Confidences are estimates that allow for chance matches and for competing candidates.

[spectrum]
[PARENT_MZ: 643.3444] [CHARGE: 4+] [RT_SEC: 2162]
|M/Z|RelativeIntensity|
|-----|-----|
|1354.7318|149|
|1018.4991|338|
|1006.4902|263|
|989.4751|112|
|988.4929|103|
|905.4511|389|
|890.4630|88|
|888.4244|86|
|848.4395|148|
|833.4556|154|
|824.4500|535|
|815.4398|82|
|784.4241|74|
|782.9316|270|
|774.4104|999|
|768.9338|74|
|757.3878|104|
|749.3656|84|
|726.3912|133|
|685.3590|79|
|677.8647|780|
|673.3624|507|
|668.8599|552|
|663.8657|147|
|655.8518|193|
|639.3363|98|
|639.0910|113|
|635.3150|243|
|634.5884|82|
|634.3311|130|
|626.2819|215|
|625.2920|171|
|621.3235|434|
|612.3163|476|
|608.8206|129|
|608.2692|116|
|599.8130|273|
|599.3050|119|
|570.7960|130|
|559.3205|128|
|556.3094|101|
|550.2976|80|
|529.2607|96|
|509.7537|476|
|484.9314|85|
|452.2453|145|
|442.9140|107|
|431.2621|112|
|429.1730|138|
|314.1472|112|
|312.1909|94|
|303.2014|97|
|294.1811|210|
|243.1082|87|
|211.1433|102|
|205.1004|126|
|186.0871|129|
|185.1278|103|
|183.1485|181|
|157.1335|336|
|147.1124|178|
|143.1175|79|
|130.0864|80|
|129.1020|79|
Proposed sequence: ALGSHVIHSTHTLPLTMTNQQGVK
Probability: 99%
Molecular formula: C111H184N34O34S
Theoretical neutral mass: 2569.3435 Da
Error: +1.9 ppm
Intensity explained: 72%
Protein match: Latent-transforming growth factor beta-binding protein 1 (Ltbp1, Q00918)
Observed mass: 2569.348 Da
Residues the ladder does not order: A1-L2, G3-T10, G22-V23
Peaks accounted for: 147.1124 = y(1), 303.2014 = y(3), 431.2621 = y(4), 559.3205 = y(5), 673.3624 = y(6), 774.4104 = y(7), 905.4511 = y(8), 1006.4902 = y(9), 608.8206 = y(11) 2+, 784.4241 = y(14) 2+, 185.1278 = b(2), 570.7960 = b(11) 2+, 621.3235 = b(12) 2+, 1354.7318 = b(13), 677.8647 = b(13) 2+, 452.2453 = b(13) 3+, 726.3912 = b(14) 2+, 782.9316 = b(15) 2+, 833.4556 = b(16) 2+, 129.1020 = y(1)-H2O, 130.0864 = y(1)-NH3, 757.3878 = y(7)-NH3, 888.4244 = y(8)-NH3, 988.4929 = y(9)-H2O, 989.4751 = y(9)-NH3, 599.8130 = y(11)-H2O 2+, 612.3163 = b(12)-H2O 2+, 668.8599 = b(13)-H2O 2+, 824.4500 = b(16)-H2O 2+, 157.1335 = a(2), 639.0910 = p-NH3 4+, 183.1485 = internal LP-CO, 186.0871 = internal QG, 211.1433 = internal LP, 243.1082 = internal NQ, 294.1811 = internal TLP-H2O, 312.1909 = internal TLP, 314.1472 = internal QQG, 639.3363 = p-NH3 4+ 13C

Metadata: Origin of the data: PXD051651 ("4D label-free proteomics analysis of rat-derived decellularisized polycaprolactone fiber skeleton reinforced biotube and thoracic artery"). Organism: Rattus norvegicus. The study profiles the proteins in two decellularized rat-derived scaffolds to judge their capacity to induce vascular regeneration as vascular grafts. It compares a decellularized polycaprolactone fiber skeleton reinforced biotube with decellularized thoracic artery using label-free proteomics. The sample: material: decellularized polycaprolactone fiber reinforced biotube. Digested with trypsin. The peptide ions were fragmented by HCD; the mass spectrometer was Orbitrap Fusion.